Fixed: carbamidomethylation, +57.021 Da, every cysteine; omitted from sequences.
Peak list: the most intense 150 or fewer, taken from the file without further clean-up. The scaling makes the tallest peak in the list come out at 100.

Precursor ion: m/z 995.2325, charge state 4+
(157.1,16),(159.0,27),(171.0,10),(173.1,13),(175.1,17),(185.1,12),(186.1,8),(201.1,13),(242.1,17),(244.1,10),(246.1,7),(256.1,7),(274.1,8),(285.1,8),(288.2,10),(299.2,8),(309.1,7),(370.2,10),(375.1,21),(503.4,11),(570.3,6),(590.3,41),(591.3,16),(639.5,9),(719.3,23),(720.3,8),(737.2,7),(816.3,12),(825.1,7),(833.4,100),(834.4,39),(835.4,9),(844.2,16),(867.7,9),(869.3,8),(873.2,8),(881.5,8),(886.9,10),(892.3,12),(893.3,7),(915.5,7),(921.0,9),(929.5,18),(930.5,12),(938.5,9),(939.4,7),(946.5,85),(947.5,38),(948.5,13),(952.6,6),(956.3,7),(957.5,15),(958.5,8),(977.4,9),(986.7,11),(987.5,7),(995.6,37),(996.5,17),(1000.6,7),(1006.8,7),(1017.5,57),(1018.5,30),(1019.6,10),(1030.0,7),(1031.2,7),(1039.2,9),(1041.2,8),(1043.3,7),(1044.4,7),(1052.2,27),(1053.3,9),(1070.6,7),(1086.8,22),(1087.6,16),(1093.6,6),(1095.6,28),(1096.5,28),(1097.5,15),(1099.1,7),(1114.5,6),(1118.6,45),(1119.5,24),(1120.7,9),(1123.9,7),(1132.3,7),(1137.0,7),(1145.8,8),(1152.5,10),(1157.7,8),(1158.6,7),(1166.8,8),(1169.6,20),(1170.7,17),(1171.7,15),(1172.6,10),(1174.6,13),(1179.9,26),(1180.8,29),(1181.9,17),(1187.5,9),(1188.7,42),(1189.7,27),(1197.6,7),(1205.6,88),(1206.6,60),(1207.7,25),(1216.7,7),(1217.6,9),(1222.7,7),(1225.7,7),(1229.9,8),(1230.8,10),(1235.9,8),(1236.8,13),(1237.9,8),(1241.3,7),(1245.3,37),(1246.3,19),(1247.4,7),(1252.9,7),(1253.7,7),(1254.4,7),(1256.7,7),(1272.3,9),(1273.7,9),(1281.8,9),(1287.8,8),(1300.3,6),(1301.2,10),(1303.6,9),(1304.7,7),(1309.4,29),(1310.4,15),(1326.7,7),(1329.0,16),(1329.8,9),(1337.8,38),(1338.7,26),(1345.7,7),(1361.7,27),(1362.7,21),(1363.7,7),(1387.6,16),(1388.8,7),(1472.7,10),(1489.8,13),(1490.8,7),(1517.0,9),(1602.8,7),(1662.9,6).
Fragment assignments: 175.1 [y1+ +R], 288.2 [y2+ +I], 375.1 [y3+ +S], 503.4 [y4+ +Q], 590.3 [y5+ +S], 719.3 [y6+ +E], 833.4 [y7+ +N], 946.5 [y8+ +I], 1017.5 [y9+ +A], 1118.6 [y10+ +T], 1205.6 [y11+ +S], 1361.7 [y13+ +GV], 1489.8 [y14+ +Q], 938.5 [y17++ +SWL], 201.1 [b2+ +LS], 1095.6 [b19++], 1188.7 [b20++ +W], 1245.3 [b21++ +L], 1309.4 [b22++ +Q], 1337.8 [b23++ +G], 1387.6 [b24++ +V], 1517.0 [b27++ +STA], 157.1 [y1-H2O+], 570.3 [b6-H2O+], 173.1 [a2+], 1052.2 [b18++ or y19-NH3++], 1472.7 [y26++ or y14-NH3+], 159.0 [imm. W], 591.3 [y5+ M+1], 720.3 [y6+ M+1], 834.4 [y7+ M+1], 947.5 [y8+ M+1], 1018.5 [y9+ M+1], 1119.5 [y10+ M+1], 1206.6 [y11+ M+1], 1362.7 [y13+ M+1], 1490.8 [y14+ M+1]
Sequence: LSNGSEWLFHGKDEEEMLSWLQGVSTAINESQSIR
P(correct): 0.99
Mods: none
Molecular formula: C173H265N47O59S
Monoisotopic mass: 3976.8901 Da
Mass error: +2.7 ppm
Intensity explained: 48%
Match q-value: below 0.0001
Protein match: Isoform 2 of Spectrin beta chain, erythrocytic (SPTB, P11277-2)
Location: 2260-2294
Species: Homo sapiens

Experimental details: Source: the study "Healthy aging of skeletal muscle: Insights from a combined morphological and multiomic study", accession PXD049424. Source species: Homo sapiens. Conditions of this sample: material: skeletal muscle biopsy; clinical group: healthy (no neuromuscular disorder); extract: whole tissue protein lysate, tryptic digest. Proteins were proteolysed with trypsin. The spectra come from Orbitrap Fusion Lumos, and fragmentation was by HCD. Expect fragment mass errors of up to 0.5 m/z.